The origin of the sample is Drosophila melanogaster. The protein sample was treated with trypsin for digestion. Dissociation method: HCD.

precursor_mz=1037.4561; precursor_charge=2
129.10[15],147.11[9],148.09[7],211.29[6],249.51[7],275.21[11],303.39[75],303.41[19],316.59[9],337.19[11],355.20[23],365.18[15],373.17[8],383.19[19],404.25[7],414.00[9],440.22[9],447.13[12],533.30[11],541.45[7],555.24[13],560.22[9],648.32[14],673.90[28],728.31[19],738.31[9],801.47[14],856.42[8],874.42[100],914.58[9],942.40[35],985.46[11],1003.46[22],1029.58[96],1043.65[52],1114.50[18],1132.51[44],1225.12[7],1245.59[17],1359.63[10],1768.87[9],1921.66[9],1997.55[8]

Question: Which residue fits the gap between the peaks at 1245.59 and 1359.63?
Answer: Peak-to-peak difference 114.04; matches asparagine (N), residue mass 114.04.

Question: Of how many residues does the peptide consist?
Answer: It has 18 residues.

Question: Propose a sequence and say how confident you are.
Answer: [Gln->pyro-Glu]-QATVGDC[Carbamidomethyl]NIEEPEDEEKK
Confidence: 0.99

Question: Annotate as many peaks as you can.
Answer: 129.10: y1-H2O, 147.11: y1, 275.21: y2, 355.20: a4, 365.18: b4-H2O, 373.17: int(TVGD), 383.19: b4, 404.25: y3, 440.22: b5, 447.13: int(GDC[Carbamidomethyl]N), 533.30: y4, 555.24: b6, 648.32: y5, 728.31: int(PEDEEK), 856.42: y7-H2O, 874.42: y7, 942.40: b9, 985.46: y8-H2O, 1003.46: y8, 1114.50: y9-H2O, 1132.51: y9, 1245.59: y10, 1359.63: y11

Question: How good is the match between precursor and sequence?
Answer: The computed m/z is 1037.4495; the error is therefore +6.4 ppm.

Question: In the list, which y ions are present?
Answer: y1, y2, y3, y4, y5, y7, y8, y9, y10 and y11.